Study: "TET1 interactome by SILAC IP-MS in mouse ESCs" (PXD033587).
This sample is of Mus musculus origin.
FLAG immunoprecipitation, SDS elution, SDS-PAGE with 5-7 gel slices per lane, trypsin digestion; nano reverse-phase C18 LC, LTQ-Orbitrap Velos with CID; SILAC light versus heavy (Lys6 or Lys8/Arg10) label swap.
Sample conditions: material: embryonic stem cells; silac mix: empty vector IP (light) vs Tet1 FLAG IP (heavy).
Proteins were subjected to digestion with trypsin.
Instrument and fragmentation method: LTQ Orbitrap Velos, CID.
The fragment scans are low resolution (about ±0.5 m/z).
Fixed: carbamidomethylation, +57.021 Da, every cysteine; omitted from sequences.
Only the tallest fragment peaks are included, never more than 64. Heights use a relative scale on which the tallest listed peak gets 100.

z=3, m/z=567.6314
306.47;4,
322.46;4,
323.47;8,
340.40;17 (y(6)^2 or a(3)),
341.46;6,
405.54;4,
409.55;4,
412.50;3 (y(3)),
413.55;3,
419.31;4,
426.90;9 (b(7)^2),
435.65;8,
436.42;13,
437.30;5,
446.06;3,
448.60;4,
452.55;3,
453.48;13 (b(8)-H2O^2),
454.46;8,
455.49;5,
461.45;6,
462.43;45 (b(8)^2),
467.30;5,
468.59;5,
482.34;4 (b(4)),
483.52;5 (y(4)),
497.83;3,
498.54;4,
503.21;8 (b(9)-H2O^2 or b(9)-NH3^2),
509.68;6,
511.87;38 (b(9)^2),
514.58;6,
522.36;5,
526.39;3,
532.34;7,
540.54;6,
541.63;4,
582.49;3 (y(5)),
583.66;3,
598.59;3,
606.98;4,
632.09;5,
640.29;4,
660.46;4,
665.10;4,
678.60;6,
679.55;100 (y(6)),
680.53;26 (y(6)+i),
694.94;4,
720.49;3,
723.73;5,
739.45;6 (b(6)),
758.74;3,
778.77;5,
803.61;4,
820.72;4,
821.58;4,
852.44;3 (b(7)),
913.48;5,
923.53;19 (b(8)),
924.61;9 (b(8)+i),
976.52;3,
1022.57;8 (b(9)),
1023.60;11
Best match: DHDNQEIAVPVANLR[+10.0083], 99%
Modified residues: a heavy SILAC label on R15 | Error: +12.1 ppm | Bond coverage: 8 of 14 | Source protein: Nucleoplasmin-3 (Npm3, Q9CPP0) | Protein positions: 88-102 | Observed mass: 1699.872 Da | Order not fixed by the main ion series: D1-N4, Q5-E6, N13-R15